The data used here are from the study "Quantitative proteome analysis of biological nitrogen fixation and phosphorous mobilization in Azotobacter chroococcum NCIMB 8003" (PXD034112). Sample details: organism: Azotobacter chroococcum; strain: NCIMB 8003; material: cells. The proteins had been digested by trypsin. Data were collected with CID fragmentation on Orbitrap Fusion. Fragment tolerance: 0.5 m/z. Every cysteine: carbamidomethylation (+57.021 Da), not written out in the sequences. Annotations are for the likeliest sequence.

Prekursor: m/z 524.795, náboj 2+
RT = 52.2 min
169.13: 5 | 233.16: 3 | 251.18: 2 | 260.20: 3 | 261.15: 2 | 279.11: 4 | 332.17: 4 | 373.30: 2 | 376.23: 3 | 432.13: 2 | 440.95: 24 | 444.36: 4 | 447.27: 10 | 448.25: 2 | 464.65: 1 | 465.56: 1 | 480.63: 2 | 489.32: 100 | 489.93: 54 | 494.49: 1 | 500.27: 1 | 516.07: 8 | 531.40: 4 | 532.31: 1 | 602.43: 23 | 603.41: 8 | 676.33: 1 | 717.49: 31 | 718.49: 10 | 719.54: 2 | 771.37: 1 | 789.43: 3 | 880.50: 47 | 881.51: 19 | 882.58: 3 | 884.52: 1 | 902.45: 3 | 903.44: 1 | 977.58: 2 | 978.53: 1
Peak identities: {"169.13": "b2", "260.20": "y2", "332.17": "b3", "373.30": "y3", "440.95": "y8(2+)", "444.36": "y4", "447.27": "b4", "448.25": "b4 isotope", "489.32": "y9(2+)", "500.27": "b5-H2O", "516.07": "precursor-H2O(2+)", "531.40": "y5", "532.31": "y5 isotope", "602.43": "y6", "603.41": "y6 isotope", "676.33": "b7", "717.49": "y7", "718.49": "y7 isotope", "771.37": "b8-H2O", "789.43": "b8", "880.50": "y8", "881.51": "y8 isotope", "884.52": "b9-H2O", "902.45": "b9", "903.44": "b9 isotope", "977.58": "y9", "978.53": "y9 isotope"}
Leading candidate: APYDASALLK
Probability correct: 99%
Lower-ranked matches: none in contention
Modifications: none | Intensity explained: 79% | Neutral mass: 1047.575 Da | Order not shown by the fragments: none